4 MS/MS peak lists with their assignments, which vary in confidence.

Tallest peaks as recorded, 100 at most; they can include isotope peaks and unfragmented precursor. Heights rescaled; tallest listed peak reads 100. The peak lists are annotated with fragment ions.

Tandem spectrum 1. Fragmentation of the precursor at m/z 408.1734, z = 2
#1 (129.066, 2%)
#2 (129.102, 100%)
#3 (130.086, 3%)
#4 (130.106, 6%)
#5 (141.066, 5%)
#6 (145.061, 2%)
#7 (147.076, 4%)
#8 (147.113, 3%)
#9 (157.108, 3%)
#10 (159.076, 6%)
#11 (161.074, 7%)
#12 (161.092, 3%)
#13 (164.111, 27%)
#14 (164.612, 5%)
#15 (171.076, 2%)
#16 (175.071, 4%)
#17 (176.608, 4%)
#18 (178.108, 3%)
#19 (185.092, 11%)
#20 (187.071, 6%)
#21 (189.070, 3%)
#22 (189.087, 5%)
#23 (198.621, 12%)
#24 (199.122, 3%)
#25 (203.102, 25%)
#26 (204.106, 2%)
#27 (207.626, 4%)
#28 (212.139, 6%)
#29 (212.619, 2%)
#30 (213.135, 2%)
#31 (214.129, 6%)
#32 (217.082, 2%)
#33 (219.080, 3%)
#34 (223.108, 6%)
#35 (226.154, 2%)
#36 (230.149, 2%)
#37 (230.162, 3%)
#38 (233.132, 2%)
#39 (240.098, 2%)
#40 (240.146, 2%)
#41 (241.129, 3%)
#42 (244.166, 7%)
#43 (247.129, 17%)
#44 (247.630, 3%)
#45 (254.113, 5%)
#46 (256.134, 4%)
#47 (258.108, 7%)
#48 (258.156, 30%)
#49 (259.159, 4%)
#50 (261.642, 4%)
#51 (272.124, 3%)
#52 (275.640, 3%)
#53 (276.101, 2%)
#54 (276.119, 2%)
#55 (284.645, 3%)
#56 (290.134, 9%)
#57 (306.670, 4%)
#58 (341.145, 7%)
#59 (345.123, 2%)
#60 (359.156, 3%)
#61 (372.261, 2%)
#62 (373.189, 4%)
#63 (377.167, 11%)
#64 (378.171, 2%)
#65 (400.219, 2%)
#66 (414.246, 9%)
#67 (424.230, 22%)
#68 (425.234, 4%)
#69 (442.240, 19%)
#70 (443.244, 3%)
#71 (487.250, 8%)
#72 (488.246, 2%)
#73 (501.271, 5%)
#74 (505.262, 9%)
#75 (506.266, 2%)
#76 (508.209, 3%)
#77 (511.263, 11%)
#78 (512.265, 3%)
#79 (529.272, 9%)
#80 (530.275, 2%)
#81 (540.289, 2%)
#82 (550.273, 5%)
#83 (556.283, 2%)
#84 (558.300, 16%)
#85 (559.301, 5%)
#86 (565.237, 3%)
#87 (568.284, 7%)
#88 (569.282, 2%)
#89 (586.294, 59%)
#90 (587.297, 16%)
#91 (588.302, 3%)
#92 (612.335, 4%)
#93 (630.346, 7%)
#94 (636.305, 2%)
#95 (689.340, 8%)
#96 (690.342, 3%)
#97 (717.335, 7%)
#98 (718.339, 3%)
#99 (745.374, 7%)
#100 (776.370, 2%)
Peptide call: unidentified
Observed mass: 814.332 Da

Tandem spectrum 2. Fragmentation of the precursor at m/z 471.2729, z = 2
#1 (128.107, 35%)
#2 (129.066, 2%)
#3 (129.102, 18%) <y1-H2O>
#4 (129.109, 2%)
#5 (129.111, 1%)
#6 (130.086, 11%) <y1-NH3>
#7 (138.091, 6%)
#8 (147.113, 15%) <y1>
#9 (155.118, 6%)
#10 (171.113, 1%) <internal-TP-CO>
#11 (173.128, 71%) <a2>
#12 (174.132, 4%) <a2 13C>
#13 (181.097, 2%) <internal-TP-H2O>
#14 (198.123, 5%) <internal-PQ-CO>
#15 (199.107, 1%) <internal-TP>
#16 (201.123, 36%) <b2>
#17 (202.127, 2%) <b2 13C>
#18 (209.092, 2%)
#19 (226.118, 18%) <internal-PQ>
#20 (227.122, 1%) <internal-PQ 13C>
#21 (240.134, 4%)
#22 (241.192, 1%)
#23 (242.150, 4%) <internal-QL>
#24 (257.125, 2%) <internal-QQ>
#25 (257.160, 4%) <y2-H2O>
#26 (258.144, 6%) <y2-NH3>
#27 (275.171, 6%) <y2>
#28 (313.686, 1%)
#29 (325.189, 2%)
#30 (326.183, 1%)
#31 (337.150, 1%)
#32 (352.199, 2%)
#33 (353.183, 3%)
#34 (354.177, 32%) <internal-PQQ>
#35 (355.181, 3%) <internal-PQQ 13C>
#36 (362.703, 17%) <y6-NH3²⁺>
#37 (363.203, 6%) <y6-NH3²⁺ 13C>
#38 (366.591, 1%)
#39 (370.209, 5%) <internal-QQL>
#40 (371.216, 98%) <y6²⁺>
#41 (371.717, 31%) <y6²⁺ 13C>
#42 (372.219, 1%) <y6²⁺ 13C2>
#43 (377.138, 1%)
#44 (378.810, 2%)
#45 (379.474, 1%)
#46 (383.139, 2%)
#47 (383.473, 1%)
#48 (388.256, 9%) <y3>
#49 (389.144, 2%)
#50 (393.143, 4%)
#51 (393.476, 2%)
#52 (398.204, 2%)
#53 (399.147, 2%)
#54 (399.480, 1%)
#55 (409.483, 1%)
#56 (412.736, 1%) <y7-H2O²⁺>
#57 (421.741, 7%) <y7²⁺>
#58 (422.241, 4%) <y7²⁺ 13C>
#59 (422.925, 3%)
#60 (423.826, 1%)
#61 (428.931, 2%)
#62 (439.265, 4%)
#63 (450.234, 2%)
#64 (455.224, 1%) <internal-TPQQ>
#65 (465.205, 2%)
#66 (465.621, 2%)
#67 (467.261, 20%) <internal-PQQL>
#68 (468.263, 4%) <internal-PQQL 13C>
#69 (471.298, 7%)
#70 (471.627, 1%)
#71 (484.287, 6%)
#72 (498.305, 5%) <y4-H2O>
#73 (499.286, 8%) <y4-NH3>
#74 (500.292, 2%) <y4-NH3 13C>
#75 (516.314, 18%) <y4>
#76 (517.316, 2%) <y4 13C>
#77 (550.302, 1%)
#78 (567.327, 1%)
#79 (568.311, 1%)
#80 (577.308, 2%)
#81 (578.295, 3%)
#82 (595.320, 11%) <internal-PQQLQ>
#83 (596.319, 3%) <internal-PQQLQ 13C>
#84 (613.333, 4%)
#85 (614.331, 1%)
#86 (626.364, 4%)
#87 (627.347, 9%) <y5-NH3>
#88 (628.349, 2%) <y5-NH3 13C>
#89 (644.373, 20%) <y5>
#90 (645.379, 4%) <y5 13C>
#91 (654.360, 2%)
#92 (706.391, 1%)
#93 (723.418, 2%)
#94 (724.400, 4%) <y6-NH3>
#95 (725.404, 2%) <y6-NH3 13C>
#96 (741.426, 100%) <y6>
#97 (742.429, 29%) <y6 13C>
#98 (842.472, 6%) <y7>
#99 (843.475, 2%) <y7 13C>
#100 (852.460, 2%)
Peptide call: VTPQQLQK (99%)
Mods: none; Error: -3.1 ppm; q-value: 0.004; Species: Trichoplusia ni; Observed mass: 940.531 Da

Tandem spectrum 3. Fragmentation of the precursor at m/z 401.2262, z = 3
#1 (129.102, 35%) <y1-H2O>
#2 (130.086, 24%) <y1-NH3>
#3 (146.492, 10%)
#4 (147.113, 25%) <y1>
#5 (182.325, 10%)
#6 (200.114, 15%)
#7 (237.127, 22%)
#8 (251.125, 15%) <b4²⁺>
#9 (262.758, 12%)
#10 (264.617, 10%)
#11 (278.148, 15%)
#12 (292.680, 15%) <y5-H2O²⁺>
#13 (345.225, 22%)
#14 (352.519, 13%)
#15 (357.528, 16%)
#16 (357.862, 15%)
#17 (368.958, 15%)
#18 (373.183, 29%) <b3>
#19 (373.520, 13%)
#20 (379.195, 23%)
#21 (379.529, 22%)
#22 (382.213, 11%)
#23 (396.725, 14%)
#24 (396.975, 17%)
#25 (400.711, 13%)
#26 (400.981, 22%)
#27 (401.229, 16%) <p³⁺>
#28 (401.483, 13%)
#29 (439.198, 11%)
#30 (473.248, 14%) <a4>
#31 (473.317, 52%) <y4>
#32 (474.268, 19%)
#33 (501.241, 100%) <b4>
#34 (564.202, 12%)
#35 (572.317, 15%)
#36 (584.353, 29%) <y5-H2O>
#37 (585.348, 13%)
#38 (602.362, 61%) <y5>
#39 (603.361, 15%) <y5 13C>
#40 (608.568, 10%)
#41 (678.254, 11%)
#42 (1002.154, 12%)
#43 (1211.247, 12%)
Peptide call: TRDQVEGLRK (90%)
Mods: none; Error: -0.6 ppm; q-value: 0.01; Species: Trichoplusia ni; Observed mass: 1200.657 Da

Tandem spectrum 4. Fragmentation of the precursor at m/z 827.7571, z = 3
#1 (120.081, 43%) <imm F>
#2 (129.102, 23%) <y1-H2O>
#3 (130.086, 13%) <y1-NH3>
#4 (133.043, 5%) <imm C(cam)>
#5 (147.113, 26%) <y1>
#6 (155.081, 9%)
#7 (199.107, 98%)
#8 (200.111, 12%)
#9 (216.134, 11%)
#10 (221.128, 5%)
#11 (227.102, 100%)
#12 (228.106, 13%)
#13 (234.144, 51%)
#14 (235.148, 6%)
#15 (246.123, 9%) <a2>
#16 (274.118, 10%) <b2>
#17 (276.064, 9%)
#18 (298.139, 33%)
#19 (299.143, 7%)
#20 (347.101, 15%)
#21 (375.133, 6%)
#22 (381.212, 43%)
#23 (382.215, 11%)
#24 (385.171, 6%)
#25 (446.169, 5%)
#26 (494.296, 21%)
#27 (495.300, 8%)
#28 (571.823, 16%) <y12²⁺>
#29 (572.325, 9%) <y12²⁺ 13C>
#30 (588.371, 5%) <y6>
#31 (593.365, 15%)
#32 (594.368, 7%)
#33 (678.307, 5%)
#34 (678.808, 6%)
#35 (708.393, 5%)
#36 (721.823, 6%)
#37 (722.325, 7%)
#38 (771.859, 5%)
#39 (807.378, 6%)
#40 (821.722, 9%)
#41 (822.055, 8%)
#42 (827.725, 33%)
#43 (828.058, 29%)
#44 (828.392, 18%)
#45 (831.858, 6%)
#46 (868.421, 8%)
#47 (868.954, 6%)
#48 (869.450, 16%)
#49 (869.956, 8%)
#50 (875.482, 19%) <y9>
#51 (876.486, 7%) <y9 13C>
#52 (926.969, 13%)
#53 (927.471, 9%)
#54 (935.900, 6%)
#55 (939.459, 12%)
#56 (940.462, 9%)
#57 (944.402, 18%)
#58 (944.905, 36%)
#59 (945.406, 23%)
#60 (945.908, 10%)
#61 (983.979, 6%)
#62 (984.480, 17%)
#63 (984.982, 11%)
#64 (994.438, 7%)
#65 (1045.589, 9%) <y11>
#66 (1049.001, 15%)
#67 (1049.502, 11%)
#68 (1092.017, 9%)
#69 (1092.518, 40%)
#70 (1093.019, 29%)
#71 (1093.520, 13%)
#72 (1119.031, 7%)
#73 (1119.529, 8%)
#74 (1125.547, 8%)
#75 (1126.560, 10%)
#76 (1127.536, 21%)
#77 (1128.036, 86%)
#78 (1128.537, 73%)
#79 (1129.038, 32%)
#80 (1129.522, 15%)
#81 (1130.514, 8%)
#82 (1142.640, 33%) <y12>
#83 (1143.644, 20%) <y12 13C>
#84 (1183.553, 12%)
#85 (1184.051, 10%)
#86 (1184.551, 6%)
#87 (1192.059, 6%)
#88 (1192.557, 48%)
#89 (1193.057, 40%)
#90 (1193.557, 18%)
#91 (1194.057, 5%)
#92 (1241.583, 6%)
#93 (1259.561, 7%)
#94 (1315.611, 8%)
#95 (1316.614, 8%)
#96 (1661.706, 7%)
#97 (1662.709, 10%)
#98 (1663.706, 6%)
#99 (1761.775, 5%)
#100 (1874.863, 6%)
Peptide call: SWTC(+57.02)LQTITFTPGLGTEGTLGLK (90%)
Mods: carbamidomethylation on C4; Error: -5.1 ppm; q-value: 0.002; Species: Trichoplusia ni; Observed mass: 2480.249 Da

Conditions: The material is from Trichoplusia ni. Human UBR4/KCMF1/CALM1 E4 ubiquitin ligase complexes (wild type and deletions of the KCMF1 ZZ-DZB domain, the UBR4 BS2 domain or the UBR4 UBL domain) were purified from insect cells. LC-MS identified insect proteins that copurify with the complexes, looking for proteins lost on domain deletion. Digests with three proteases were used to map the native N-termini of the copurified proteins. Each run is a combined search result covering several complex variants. Experimental condition: strain: High Five cells; material: purified recombinant human UBR4/KCMF1/CALM1 complex with copurified insect proteins; extract: HisTrap affinity and size-exclusion purification. Proteolysis was carried out with trypsin. Acquisition: HCD on Orbitrap Exploris 480.